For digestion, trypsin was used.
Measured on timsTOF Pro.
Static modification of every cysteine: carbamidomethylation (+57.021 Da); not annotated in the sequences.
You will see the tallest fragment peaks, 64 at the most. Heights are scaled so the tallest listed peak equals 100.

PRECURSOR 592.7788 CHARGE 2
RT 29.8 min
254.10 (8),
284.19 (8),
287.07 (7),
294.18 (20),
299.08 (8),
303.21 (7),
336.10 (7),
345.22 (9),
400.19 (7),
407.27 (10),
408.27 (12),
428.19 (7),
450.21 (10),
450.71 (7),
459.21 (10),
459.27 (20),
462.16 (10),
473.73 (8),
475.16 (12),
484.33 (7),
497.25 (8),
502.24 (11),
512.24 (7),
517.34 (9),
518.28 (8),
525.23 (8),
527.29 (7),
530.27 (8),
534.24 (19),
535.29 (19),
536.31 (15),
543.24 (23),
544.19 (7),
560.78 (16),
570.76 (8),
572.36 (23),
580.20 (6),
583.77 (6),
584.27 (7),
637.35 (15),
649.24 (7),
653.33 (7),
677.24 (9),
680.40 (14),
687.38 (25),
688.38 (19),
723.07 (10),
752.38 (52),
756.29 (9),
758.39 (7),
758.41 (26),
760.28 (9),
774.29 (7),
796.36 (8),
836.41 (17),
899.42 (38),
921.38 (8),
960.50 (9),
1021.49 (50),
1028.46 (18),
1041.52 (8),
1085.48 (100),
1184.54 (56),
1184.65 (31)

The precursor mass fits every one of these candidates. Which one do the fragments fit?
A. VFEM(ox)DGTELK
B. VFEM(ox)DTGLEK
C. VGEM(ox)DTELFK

The answer is VGEM(ox)DTELFK, option C. Count the b and y ions that match: 2 for A, 2 for B and 11 for C.

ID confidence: firm
Peak annotations: 294.18 is y2; 407.27 is y3; 450.21 is y7^2+; 459.21 is internal DTEL; 534.24 is y9-H2O^2+; 536.31 is y4; 543.24 is y9^2+; 560.78 is parent-CH4SO^2+; 583.77 is parent-H2O^2+; 584.27 is parent-NH3^2+; 637.35 is y5; 649.24 is b6; 752.38 is y6; 760.28 is b7-H2O; 899.42 is y7; 1021.49 is y9-CH4SO; 1028.46 is y8; 1085.48 is y9